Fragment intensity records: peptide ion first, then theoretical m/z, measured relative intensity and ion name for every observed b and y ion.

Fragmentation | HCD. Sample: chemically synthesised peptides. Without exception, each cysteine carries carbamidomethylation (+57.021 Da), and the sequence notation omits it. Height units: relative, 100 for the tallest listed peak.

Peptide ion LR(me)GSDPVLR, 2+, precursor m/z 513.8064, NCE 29
175.119[12] [y1]
284.208[1] [b2]
288.203[1] [y2]
320.674[2] [b6(2+)]
484.324[100] [y4]
543.289[98] [b5]
640.341[2] [b6]
739.410[7] [b7]
743.405[7] [y7]
852.494[6] [b8]

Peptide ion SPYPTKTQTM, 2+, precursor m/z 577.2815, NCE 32
150.058[12] [y1]
185.092[53] [b2]
251.106[11] [y2]
348.155[18] [b3]
403.707[21] [y7(2+)]
445.208[2] [b4]
480.212[2] [y4]
485.239[6] [y8(2+)]
533.766[3] [y9(2+)]
608.307[8] [y5]
674.351[2] [b6]
709.355[12] [y6]
806.408[100] [y7]
903.457[5] [b8]
969.471[26] [y8]

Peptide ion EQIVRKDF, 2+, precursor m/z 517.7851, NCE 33
166.086[15] [y1]
258.108[33] [b2]
281.113[9] [y2]
332.692[3] [y5(2+)]
389.235[10] [y6(2+)]
409.208[9] [y3]
435.246[49] [b7(2+)]
453.264[7] [y7(2+)]
565.309[38] [y4]
626.362[3] [b5]
664.378[69] [y5]
754.457[7] [b6]
777.462[100] [y6]
869.484[14] [b7]
905.520[4] [y7]

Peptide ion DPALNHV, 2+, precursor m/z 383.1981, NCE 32
118.086[9] [y1]
213.087[41] [b2]
255.145[100] [y2]
284.124[26] [b3]
325.685[50] [y6(2+)]
369.188[59] [y3]
482.272[40] [y4]
511.251[2] [b5]
553.309[89] [y5]
650.362[4] [y6]

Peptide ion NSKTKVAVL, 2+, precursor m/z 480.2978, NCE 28
132.102[64] [y1]
202.082[37] [b2]
231.170[67] [y2]
302.207[5] [y3]
329.698[6] [b6(2+)]
330.177[9] [b3]
365.216[27] [b7(2+)]
379.760[36] [y7(2+)]
414.751[100] [b8(2+)]
423.276[62] [y8(2+)]
431.225[13] [b4]
529.371[14] [y5]
559.320[16] [b5]
630.419[83] [y6]
658.388[32] [b6]
729.425[77] [b7]
758.513[55] [y7]
828.494[41] [b8]
845.545[17] [y8]

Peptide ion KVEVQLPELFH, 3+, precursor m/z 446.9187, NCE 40
156.077[100] [y1]
228.171[4] [b2]
303.145[41] [y2]
321.666[18] [y5(2+)]
357.213[16] [b3]
416.229[13] [y3]
456.282[26] [b4]
545.272[9] [y4]
584.340[12] [b5]
642.325[16] [y5]
697.424[1] [b6]

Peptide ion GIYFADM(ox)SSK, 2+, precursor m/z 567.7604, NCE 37
147.113[13] [y1]
171.113[35] [b2]
234.145[26] [y2]
321.177[39] [y3]
334.176[17] [b3]
468.212[35] [y4]
583.239[35] [y5]
654.276[100] [y6]
801.345[61] [y7]
964.408[17] [y8]

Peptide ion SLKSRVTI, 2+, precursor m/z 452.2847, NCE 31
132.102[4] [y1]
201.123[11] [b2]
233.150[5] [y2]
286.679[6] [b5(2+)]
336.214[2] [b6(2+)]
352.227[32] [y6(2+)]
386.737[4] [b7(2+)]
408.769[10] [y7(2+)]
488.319[5] [y4]
572.352[9] [b5]
575.351[71] [y5]
671.420[3] [b6]
703.446[100] [y6]
772.468[2] [b7]
816.530[2] [y7]

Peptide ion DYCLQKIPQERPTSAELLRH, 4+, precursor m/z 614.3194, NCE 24
156.077[32] [y1]
269.677[6] [y4(2+)]
279.098[7] [b2]
312.178[2] [y2]
334.198[2] [y5(2+)]
369.716[2] [y6(2+)]
404.687[6] [b6(2+)]
425.262[9] [y3]
439.128[14] [b3]
511.943[31] [y13(3+)]
512.283[21] [y9(2+)]
538.346[9] [y4]
549.637[4] [y14(3+)]
552.212[4] [b4]
635.022[7] [y16(3+)]
654.855[6] [y11(2+)]
667.389[5] [y5]
672.716[25] [y17(3+)]
680.271[7] [b5]
718.884[8] [y12(2+)]
726.060[63] [y18(3+)]
767.067[8] [b19(3+)]
767.410[100] [y13(2+)]
808.366[7] [b6]
815.406[3] [b13(2+)]
823.952[5] [y14(2+)]
888.000[2] [y15(2+)]
894.441[7] [b15(2+)]
921.450[6] [b7]
958.962[8] [b16(2+)]

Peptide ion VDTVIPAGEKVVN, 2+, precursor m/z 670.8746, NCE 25
133.061[8] [y1]
215.103[7] [b2]
232.129[4] [y2]
316.150[20] [b3]
407.227[6] [y8(2+)]
415.219[39] [b4]
459.293[2] [y4]
463.769[4] [y9(2+)]
528.303[25] [b5]
555.314[4] [b11(2+)]
604.848[5] [b12(2+)]
625.356[1] [b6]
645.357[3] [y6]
716.394[2] [y7]
813.446[100] [y8]
926.531[16] [y9]
1025.599[2] [y10]
1109.620[5] [b11]
1126.647[1] [y11]
1208.688[3] [b12]

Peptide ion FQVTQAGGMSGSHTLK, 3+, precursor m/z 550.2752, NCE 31
147.113[23] [y1]
260.197[4] [y2]
276.134[100] [b2]
361.245[11] [y3]
365.198[21] [y7(2+)]
375.203[15] [b3]
430.718[3] [y8(2+)]
459.229[4] [y9(2+)]
476.250[3] [b4]
487.740[12] [y10(2+)]
498.303[4] [y4]
523.258[12] [y11(2+)]
585.336[9] [y5]
587.288[15] [y12(2+)]
604.309[11] [b5]
637.812[28] [y13(2+)]
642.357[32] [y6]
687.346[27] [y14(2+)]
729.389[81] [y7]
789.389[11] [b8]
860.429[12] [y8]
917.451[25] [y9]
974.472[67] [y10]
1045.510[67] [y11]
1173.568[3] [y12]

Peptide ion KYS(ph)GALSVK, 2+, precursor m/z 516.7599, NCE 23
147.113[94] [y1]
246.181[27] [y2]
292.166[69] [b2]
333.213[44] [y3]
446.297[12] [y4]
459.164[15] [b3]
574.356[100] [y6]
587.223[12] [b5]
700.307[37] [b6]
741.354[75] [y7]
787.339[29] [b7]
886.407[52] [b8]
904.418[88] [y8]